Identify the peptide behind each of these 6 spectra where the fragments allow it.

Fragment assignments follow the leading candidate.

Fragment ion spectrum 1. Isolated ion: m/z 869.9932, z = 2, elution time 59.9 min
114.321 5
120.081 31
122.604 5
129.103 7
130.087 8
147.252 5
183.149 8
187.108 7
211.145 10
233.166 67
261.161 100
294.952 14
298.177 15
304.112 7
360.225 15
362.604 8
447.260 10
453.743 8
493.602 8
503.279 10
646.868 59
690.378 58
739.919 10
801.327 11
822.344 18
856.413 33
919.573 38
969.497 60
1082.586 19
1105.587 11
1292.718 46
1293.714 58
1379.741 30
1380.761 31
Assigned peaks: y4 (503.279), y7 +SHE (856.413), y8 +I (969.497), y9 +I (1082.586), y11 +PL (1292.718), y11^2 (646.868), y12 +S (1379.741), y12^2 (690.378), y13^2 +V (739.919), b2 +FL (261.161), b3 +V (360.225), b4 +S (447.260), y1-18 (129.103), y1-17 (130.087), a2 (233.166), internal-PL-28 (183.149), internal-VS (187.108), internal-PL (211.145), internal-SPL (298.177), imm(F) (120.081), y11 13C (1293.714)
Top hit: FLVSPLIISHEINQ[Deamidated]K
Certainty: probable
Other possibilities: FLVSPLIISHEIN[Deamidated]QK (outside chance)
Molecular formula: C81H131N19O23 | Theoretical neutral mass: 1737.9665 Da | Bond coverage: 7 of 14

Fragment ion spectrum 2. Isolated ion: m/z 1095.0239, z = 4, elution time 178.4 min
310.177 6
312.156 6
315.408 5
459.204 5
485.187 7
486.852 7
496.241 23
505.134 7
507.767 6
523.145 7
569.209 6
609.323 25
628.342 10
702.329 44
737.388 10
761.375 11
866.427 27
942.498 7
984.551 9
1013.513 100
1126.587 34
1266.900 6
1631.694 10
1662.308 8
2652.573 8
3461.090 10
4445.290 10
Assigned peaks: y2 +YK (310.177), y4 +GE (496.241), y5 +L (609.323), y6 +Q (737.388), y7 +E (866.427), y8 +F (1013.513), y9 +L (1126.587)
Top hit: [Acetyl]-EC[Carbamidomethyl]YAKVFDEFKPLVEEPQNLIKQNC[Carbamidomethyl]ELFEQLGEYK
Certainty: uncertain

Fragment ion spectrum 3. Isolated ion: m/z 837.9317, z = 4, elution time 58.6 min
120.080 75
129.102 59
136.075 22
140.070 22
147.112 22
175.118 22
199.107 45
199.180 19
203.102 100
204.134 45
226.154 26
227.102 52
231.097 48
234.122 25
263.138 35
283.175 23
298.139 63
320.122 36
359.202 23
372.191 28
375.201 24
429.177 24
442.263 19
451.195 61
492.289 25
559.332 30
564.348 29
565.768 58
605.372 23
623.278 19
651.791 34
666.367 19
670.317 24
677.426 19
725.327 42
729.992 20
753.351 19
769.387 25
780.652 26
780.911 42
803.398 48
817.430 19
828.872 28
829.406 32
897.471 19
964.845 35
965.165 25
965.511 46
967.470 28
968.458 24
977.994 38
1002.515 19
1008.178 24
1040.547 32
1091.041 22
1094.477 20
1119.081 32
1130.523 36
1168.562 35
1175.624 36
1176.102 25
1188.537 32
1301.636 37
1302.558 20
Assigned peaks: y1 +K (147.112), y5 (559.332), y7 +ED (803.398), y9 +AK (1002.515), y14^2 (753.351), y19^2 (977.994), y22^2 +GPK (1119.081), y23^2 +L (1175.624), y26^3 +LQV (897.471), y28^3 +AM (964.845), b2 +TE (231.097), y1-18 (129.102), a2 (203.102), internal-GPK (283.175), internal-PEA (298.139), internal-PEAM (429.177), internal-PEAMLQ (670.317)
Top hit: TEPEAMLQVLGPKPALPAGTEDTAKEDAANRK
Certainty: probable
Molecular formula: C143H238N40O50S | Theoretical neutral mass: 3347.7031 Da | Bond coverage: 11 of 31

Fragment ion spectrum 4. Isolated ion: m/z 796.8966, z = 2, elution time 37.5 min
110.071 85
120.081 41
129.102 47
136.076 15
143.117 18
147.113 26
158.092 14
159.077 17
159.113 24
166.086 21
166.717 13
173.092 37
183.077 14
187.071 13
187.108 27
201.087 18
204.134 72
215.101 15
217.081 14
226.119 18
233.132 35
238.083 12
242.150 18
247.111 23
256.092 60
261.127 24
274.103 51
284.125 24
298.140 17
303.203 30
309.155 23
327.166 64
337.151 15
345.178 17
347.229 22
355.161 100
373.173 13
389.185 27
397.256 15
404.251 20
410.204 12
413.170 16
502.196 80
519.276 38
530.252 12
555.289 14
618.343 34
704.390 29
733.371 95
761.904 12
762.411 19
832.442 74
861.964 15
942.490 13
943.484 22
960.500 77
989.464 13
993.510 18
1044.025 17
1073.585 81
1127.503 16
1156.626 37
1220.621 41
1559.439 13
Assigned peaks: y2 +KG (204.134), y3 +V (303.203), y4 +T (404.251), y5 +D (519.276), y6 +V (618.343), y7 +D (733.371), y8 +V (832.442), y9 +Q (960.500), y10 +L (1073.585), y11 +M[Oxidation] (1220.621), b2 +EG (187.071), b3 +S (274.103), b4 +V (373.173), y2-17 (187.108), y9-18 (942.490), y11-64 (1156.626), b3-18 (256.092), b4-18 (355.161), b5-18 (502.196), a2 (159.077), a4 (345.178), internal-VD (215.101), internal-DT (217.081), internal-M[Oxidation]L-28 (233.132), internal-LQ (242.150), internal-VM[Oxidation] (247.111), internal-M[Oxidation]L (261.127), internal-M[Oxidation]LQ (389.185)
Top hit: EGSVM[Oxidation]LQVDVDTVKG
Certainty: secure
Molecular formula: C66H113N17O26S | Theoretical neutral mass: 1591.7763 Da | Bond coverage: 12 of 14

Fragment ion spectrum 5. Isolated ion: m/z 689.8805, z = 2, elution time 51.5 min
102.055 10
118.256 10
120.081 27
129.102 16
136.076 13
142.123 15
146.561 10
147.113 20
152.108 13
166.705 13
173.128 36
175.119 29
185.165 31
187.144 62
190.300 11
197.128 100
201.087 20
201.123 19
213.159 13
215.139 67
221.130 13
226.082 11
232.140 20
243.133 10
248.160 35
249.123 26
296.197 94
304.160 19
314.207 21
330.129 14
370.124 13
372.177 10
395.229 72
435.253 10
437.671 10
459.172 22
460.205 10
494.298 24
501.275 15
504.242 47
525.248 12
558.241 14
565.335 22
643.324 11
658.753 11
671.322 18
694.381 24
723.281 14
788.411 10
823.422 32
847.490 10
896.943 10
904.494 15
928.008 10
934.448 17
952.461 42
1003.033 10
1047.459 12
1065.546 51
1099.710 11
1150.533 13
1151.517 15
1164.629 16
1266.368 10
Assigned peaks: y1 +K (147.113), y2 +T (248.160), y3 +F (395.229), y4 +V (494.298), y5 +A (565.335), y6 +E (694.381), y7 +E (823.422), y8 +E (952.461), y9 +L (1065.546), b2 +LT (215.139), b3 +V (314.207), y1-18 (129.102), y8-18 (934.448), b2-18 (197.128), b3-18 (296.197), a2 (187.144), internal-TV-28 (173.128), internal-VL-28 (185.165), internal-EA (201.087), internal-TV (201.123), internal-VL (213.159), internal-FT-28 (221.130), internal-LE (243.133), internal-FT (249.123), internal-EEA (330.129), internal-LEE (372.177), internal-EEEA (459.172), imm(E) (102.055), imm(F) (120.081)
Top hit: LTVLEEEAVFTK
Certainty: secure
Molecular formula: C63H103N13O21 | Theoretical neutral mass: 1377.7391 Da | Bond coverage: 10 of 11

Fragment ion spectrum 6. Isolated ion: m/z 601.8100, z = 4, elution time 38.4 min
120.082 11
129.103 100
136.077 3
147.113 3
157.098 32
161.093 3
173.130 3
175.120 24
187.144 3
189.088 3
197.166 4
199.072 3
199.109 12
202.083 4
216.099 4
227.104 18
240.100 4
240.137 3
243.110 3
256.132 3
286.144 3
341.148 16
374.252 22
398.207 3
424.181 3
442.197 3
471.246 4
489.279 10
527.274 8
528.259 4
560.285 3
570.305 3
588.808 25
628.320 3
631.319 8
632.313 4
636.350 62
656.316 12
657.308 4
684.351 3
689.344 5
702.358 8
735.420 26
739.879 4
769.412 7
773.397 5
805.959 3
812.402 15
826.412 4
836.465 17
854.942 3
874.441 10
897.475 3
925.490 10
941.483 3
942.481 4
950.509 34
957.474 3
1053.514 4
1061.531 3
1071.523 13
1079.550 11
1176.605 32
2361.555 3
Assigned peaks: y1 +R (175.120), y3 +AK (374.252), y4 +D (489.279), y5 +F (636.350), y6 +V (735.420), y7 +T (836.465), y8 +N (950.509), b1 +[Carbamyl]-I (157.098), y14-18^2 (773.397), a1 (129.103), internal-PT (199.109), internal-TN (216.099), internal-NQ (243.110), imm(F) (120.082)
Top hit: [Carbamyl]-IGDAAKNQVAMNPTNTVFDAKR
Certainty: probable
Molecular formula: C101H166N32O34S | Theoretical neutral mass: 2403.1965 Da | Bond coverage: 8 of 21

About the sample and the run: The analysed material came from Homo sapiens. These are HCD spectra.